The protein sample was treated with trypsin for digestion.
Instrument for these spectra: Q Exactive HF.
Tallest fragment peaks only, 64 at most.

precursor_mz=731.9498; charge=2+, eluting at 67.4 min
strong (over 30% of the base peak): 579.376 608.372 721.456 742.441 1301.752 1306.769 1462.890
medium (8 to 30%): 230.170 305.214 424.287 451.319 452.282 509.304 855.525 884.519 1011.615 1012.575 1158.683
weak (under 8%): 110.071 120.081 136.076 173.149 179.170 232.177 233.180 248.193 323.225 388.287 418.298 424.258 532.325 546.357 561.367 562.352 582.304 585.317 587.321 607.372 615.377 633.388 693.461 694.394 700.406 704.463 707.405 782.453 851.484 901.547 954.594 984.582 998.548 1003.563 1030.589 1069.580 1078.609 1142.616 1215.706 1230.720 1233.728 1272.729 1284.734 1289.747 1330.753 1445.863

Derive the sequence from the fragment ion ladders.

Neutral precursor mass: 1461.885 Da, from m/z 731.9498 at charge 2+.

y-ion series, C-terminus onward, starting at 19.018 (water plus a proton):
y1 451.319: +432.301 = K(+304.21)
y2 579.376: +128.057 = Q
y3 742.441: +163.065 = Y
y4 855.525: +113.084 = L/I
y5 954.594: +99.069 = V
y6 1011.615: +57.021 = G
How far from the last y ion to MH+? 451.28 = F with the terminal +304.21

In the b series, reading runs from the N-terminus and begins at a proton (1.007):
b1 452.282: +451.275 = F with the terminal +304.21
b2 509.304: +57.022 = G
b3 608.372: +99.068 = V
b4 721.456: +113.084 = L/I
b5 884.519: +163.063 = Y
b6 1012.575: +128.056 = Q
From the last b ion to the whole peptide (MH+, less water): 432.31 = K(+304.21)

This spectrum was matched to (+304.21)-FGVIYQK(+304.21), which has a computed mass of 1461.884 Da. The masses do not tell L from I, so that choice is not read from the ladders.

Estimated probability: 99%
Peak identities: parent (1462.890) | b3 (608.372) | y3 (742.441) | b4 (721.456) | y2 (579.376) | y4 (855.525) | y1 (451.319) | b5 (884.519) | b2 (509.304) | b1 (452.282) | y6 (1011.615) | intact tag (305.214) | b6 (1012.575) | a1 (424.287) | a4 (693.461) | y2-NH3 (562.352) | y5 (954.594) | a6 (984.582) | imm(Y) (136.076) | imm(F) (120.081) | y2-H2O (561.367)